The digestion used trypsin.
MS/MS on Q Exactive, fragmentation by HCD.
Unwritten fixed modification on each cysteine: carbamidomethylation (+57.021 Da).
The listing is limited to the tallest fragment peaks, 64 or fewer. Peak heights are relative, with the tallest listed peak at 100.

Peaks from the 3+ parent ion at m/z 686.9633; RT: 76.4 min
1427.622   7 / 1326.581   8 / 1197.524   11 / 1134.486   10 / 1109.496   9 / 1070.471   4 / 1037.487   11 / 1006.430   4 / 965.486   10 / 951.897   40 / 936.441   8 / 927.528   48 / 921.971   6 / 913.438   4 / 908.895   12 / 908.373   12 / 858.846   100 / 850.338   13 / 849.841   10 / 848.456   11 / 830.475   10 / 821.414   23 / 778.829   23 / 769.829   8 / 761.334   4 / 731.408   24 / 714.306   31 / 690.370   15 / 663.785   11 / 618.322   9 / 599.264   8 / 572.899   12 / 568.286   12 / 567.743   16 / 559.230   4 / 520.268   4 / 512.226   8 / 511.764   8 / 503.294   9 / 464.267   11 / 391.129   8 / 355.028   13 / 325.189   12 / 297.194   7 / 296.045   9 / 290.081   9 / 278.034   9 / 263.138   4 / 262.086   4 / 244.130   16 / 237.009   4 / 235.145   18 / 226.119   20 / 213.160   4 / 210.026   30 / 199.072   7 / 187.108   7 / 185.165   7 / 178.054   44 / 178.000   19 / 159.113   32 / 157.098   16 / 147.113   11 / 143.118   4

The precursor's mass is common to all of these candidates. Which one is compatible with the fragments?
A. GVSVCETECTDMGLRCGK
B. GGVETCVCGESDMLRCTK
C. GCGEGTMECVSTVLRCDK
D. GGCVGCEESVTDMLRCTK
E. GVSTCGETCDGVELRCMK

Which one? A, GVSVCETECTDMGLRCGK. Tally of matched b and y ions: 18 for A, 2 for B, 1 for C, 1 for D and 5 for E.

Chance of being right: 0.99
Identified fragments:
m/z 147.113: y1
m/z 157.098: b2
m/z 187.108: y2-NH3
m/z 226.119: b3-H2O
m/z 244.130: b3
m/z 262.086: internal-CT
m/z 290.081: internal-CE
m/z 325.189: b4-H2O
m/z 391.129: internal-CET
m/z 520.268: y4
m/z 599.264: y10^2+
m/z 663.785: y11^2+
m/z 690.370: y6
m/z 714.306: y12^2+
m/z 769.829: y13-H2O^2+
m/z 778.829: y13^2+
m/z 821.414: y7
m/z 849.841: y14-H2O^2+
m/z 850.338: y14-NH3^2+
m/z 858.846: y14^2+
m/z 908.373: y15^2+
m/z 936.441: y8
m/z 951.897: y16^2+
m/z 1037.487: y9
m/z 1197.524: y10
m/z 1326.581: y11
m/z 1427.622: y12